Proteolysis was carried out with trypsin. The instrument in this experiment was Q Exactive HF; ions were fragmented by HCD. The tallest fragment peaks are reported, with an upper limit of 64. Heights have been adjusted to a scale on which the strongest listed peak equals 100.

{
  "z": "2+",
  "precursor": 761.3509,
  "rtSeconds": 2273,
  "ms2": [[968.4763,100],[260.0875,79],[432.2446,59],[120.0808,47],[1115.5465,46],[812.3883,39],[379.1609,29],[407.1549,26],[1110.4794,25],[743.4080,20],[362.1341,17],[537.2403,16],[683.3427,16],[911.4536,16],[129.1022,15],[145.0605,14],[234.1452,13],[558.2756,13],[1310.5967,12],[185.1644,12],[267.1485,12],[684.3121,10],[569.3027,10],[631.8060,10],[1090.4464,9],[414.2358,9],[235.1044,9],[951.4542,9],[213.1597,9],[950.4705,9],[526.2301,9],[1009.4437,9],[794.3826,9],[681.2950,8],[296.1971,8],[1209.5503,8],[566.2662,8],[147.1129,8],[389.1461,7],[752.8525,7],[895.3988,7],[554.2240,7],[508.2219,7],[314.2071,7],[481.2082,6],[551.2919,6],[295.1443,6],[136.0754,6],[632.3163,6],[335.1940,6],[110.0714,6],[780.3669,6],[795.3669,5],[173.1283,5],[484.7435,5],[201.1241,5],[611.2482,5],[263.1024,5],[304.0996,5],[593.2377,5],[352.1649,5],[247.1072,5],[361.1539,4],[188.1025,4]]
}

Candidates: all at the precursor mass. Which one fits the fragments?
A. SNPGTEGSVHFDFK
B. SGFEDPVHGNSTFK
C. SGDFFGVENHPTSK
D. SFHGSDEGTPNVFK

C
Matches (b and y ions) = 1 for A, 2 for B, 19 for C and 2 for D.

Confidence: near certain
Identified fragments:
110.07,H immonium
120.08,F immonium
129.10,y1-H2O
145.06,b2
147.11,y1
234.15,y2
260.09,b3
263.10,int DF
267.15,int FF-CO
295.14,int FF
335.19,y3
352.16,int FFG
379.16,a4
389.15,b4-H2O
407.15,b4
414.24,y4-H2O
432.24,y4
484.74,y9^2+
526.23,a5
551.29,y5-H2O
554.22,b5
558.28,y10^2+
569.30,y5
593.24,b6-H2O
611.25,b6
631.81,y11^2+
683.34,y6
794.38,y7-H2O
795.37,y7-NH3
812.39,y7
911.45,y8
950.47,y9-H2O
951.45,y9-NH3
968.48,y9
1090.45,b10
1115.55,y10
Further peaks fit a co-eluting peptide: VITVTNDVDYNNR, charge 2, m/z 761.88; its peaks: b2 213.16, b3 314.21, y4 566.27, y5 681.30, y6 780.37, y9 1110.48, y10 1209.55, y11 1310.60